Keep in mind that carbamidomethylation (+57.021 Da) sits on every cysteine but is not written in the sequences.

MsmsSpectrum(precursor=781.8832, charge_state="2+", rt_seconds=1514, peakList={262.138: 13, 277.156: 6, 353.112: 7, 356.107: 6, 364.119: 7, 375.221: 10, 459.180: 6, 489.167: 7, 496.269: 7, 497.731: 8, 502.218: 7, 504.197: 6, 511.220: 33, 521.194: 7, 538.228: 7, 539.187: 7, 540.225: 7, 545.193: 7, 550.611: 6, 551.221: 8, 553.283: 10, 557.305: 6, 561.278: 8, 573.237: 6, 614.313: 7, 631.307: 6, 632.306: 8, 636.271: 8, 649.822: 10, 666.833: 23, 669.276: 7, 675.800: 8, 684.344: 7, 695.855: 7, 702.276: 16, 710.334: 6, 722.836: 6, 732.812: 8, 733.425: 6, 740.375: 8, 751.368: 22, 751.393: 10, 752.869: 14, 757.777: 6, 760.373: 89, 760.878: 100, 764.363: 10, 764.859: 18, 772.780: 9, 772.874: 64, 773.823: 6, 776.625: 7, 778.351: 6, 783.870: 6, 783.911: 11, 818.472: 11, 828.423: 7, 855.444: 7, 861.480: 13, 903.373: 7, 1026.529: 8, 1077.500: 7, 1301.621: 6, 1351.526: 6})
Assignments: y2 at 262.138, y3 at 375.221, y7 at 861.480, y11²⁺ at 666.833, b6 at 702.276, b9²⁺ at 538.228, b11 at 1301.621, precursor-H2O²⁺ at 772.874
Peptide: ETGNHYAMK[Carbamyl]ILDK
Estimated probability: 35%
Measured neutral mass: 1561.752 Da

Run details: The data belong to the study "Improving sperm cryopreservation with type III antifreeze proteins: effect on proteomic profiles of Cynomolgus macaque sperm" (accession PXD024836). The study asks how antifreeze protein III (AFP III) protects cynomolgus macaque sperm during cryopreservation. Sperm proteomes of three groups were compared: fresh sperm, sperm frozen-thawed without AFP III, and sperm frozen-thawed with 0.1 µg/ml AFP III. The sample: organism: Macaca fascicularis; material: sperm. The enzyme used for digestion was trypsin. The instrument in this experiment was timsTOF Pro.